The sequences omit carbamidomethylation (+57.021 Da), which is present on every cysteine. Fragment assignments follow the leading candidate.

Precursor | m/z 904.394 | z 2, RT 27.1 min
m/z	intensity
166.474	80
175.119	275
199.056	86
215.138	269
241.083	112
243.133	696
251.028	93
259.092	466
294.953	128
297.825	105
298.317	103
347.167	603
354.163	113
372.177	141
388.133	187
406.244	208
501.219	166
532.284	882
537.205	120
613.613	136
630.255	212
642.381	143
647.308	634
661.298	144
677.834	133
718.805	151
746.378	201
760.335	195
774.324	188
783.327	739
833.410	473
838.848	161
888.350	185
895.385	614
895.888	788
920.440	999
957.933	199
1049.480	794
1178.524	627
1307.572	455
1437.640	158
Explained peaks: 175.12 [y1+ +R], 347.17 [y3+ +GD], 532.28 [y5+ +GK], 647.31 [y6+ +D], 746.38 [y7+ +V], 833.41 [y8+ +S], 920.44 [y9+ +S], 1049.48 [y10+ +E], 1178.52 [y11+ +E], 1307.57 [y12+ +E], 718.81 [y13++ +E], 783.33 [y14++ +E], 243.13 [b2+ +LE], 372.18 [b3+ +E], 501.22 [b4+ +E], 630.26 [b5+ +E], 888.35 [b7+ +EE], 774.32 [y14-H2O++], 838.85 [y15-H2O++], 354.16 [b3-H2O+], 215.14 [a2+], 895.39 [precursor-H2O++], 895.89 [precursor-NH3++], 241.08 [int(EE-H2O)], 259.09 [int(EE)], 388.13 [int(EEE)]
Likeliest peptide: LEEEEEESSVDGKGDR
Posterior probability: 0.99
Modifications: none | Bonds covered: 12 of 15 | Species: Homo sapiens | Residues whose order the peaks leave open: L1-E2, G12-K13, G14-D15

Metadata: The specimen is from Homo sapiens. Peptide fragmentation: HCD.